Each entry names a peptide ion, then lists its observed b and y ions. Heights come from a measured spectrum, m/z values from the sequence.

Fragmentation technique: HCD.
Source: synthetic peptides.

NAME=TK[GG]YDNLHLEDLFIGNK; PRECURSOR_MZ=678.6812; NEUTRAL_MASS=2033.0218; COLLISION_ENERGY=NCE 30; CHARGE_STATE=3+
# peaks
147.113: 80 (y1)
261.156: 80 (y2)
318.177: 210 (y3)
344.193: 140 (b2)
431.261: 80 (y4)
493.738: 130 (b7^2+)
507.256: 50 (b3)
550.280: 40 (b8^2+)
578.330: 60 (y5)
593.317: 190 (y10^2+)
614.801: 30 (b9^2+)
622.283: 30 (b4)
649.859: 40 (y11^2+)
672.315: 130 (b10^2+)
691.414: 70 (y6)
706.880: 100 (y12^2+)
728.857: 140 (b11^2+)
736.326: 30 (b5)
764.394: 170 (y13^2+)
802.391: 110 (b12^2+)
806.441: 80 (y7)
845.925: 1000 (y14^2+)
849.410: 130 (b6)
858.933: 30 (b13^2+)
887.444: 20 (b14^2+)
935.483: 200 (y8)
966.994: 60 (y15^2+)
986.469: 20 (b7)
1048.567: 240 (y9)
1185.626: 90 (y10)
1603.775: 10 (b12)

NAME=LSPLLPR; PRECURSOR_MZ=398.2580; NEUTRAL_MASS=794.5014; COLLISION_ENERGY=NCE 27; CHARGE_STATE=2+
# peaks
175.119: 20 (y1)
201.123: 100 (b2)
272.172: 80 (y2)
298.200: 1000 (y5^2+)
341.716: 40 (y6^2+)
385.256: 270 (y3)
498.340: 250 (y4)
595.393: 460 (y5)
682.425: 50 (y6)

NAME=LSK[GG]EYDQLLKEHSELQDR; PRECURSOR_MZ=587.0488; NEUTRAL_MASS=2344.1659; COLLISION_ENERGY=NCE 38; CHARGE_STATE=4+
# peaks
175.119: 690 (y1)
201.123: 150 (b2)
290.146: 80 (y2)
418.204: 390 (y3)
442.715: 320 (y7^2+)
507.236: 150 (y8^2+)
531.289: 640 (y4)
571.283: 500 (y9^2+)
572.304: 100 (b4)
627.826: 470 (y10^2+)
660.331: 350 (y5)
684.367: 200 (y11^2+)
747.363: 1000 (y6)
805.910: 130 (y13^2+)
884.422: 920 (y7)
887.442: 280 (y14^2+)
951.963: 290 (y15^2+)
1013.465: 800 (y8)
1141.560: 390 (y9)
1254.644: 200 (y10)

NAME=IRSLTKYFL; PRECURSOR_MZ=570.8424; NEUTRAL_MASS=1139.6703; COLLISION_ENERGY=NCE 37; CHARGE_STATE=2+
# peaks
132.102: 50 (y1)
270.192: 70 (b2)
279.170: 340 (y2)
350.229: 20 (b6^2+)
357.224: 60 (b3)
431.761: 410 (b7^2+)
470.309: 90 (b4)
505.295: 110 (b8^2+)
514.300: 50 (y8^2+)
571.356: 390 (b5)
699.451: 1000 (b6)
862.515: 200 (b7)
1009.583: 10 (b8)
1027.594: 30 (y8)

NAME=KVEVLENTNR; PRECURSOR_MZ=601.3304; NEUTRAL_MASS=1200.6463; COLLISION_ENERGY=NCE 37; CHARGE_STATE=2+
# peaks
175.119: 180 (y1)
228.171: 60 (b2)
289.162: 30 (y2)
357.213: 50 (b3)
390.210: 40 (y3)
456.282: 30 (b4)
504.252: 200 (y4)
633.295: 230 (y5)
746.379: 490 (y6)
845.448: 390 (y7)
974.490: 1000 (y8)
1073.559: 460 (y9)

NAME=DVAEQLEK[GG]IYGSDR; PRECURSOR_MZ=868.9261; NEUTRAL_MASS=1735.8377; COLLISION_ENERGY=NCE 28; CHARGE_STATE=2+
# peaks
175.119: 130 (y1)
215.103: 370 (b2)
286.140: 350 (b3)
290.146: 70 (y2)
377.178: 140 (y3)
415.182: 270 (b4)
434.199: 750 (y4)
476.746: 10 (y7^2+)
541.267: 20 (y8^2+)
543.241: 210 (b5)
597.263: 1000 (y5)
597.809: 40 (y9^2+)
656.325: 240 (b6)
661.839: 110 (y10^2+)
710.347: 550 (y6)
724.357: 10 (b12^2+)
726.360: 170 (y11^2+)
761.878: 390 (y12^2+)
785.368: 140 (b7)
811.413: 40 (y13^2+)
952.485: 440 (y7)
1027.505: 90 (b8)
1081.527: 620 (y8)
1140.589: 90 (b9)
1194.611: 510 (y9)
1303.653: 60 (b10)
1322.670: 270 (y10)
1360.674: 10 (b11)
1451.713: 100 (y11)
1522.750: 80 (y12)